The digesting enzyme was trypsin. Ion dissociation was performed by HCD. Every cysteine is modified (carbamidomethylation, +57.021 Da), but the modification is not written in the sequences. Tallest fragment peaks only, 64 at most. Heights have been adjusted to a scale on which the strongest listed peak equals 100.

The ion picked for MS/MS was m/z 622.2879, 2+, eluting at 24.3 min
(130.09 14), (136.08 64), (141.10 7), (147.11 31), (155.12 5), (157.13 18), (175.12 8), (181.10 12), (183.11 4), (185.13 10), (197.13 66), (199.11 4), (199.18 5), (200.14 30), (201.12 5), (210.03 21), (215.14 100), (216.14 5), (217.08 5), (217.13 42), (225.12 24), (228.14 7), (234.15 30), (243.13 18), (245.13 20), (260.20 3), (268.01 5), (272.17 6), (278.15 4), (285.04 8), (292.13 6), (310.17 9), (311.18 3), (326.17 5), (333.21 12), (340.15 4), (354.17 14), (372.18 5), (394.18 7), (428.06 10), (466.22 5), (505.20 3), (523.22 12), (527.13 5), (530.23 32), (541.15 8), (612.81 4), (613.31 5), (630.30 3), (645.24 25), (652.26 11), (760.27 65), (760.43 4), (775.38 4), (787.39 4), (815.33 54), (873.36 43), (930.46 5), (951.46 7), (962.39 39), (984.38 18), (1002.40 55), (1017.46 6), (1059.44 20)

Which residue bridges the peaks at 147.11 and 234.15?
The step is 87.04; serine (S) has residue mass 87.03 and matches it.

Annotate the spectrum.
m/z 147.11: y1 +K
m/z 234.15: y2 +S
m/z 394.18: y3 +C
m/z 523.22: y4 +E
m/z 652.26: y5 +E
m/z 815.33: y6 +Y
m/z 962.39: y7 +F
m/z 1059.44: y8 +P
m/z 530.23: y8^2+
m/z 185.13: b2 +IA
m/z 130.09: y1-17
m/z 157.13: a2
m/z 136.08: imm Y

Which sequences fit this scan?
#1 IAPFYEECSK (confidence 0.99)

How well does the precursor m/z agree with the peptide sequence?
The theoretical m/z is 622.2868, which gives an error of +1.7 ppm.

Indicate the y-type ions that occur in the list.
y1, y2, y3, y4, y5, y6, y7 and y8.

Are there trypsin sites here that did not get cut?
Missed sites: 0.

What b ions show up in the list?
b2.